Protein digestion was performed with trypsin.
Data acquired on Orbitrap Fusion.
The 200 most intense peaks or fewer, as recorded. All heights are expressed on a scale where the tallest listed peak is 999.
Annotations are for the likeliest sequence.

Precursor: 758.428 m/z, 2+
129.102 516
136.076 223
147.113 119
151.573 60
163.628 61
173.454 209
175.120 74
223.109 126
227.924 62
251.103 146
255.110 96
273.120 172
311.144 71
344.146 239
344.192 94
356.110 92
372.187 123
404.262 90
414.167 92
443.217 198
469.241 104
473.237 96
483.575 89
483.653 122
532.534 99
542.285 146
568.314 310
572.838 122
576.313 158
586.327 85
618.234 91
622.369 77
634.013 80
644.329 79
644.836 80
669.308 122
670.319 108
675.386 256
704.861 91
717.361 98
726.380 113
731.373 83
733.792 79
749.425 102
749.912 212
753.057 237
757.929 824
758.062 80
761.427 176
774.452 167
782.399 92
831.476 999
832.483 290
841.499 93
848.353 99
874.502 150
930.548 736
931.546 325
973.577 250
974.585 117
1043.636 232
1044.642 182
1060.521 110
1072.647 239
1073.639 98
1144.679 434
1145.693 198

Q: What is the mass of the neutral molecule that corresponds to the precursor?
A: Using (m/z − 1.00728) × 2, the mass is 1514.841 Da.

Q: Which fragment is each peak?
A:
  175.12 y1
  404.26 y3
  576.31 y5
  675.39 y6
  774.45 y7
  831.48 y8
  930.55 y9
  1043.64 y10
  1144.68 y11
  572.84 y11++
  622.37 y12++
  273.12 b3
  372.19 b4
  473.24 b5
  586.33 b6
  255.11 b3-H2O
  568.31 b6-H2O
  344.19 a4
  749.43 prec-H2O++
  749.91 prec-NH3++
  832.48 y8 isotope
  931.55 y9 isotope
  1044.64 y10 isotope

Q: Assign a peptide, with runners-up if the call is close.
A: GSQVTIVGVVGDKTR (near certain)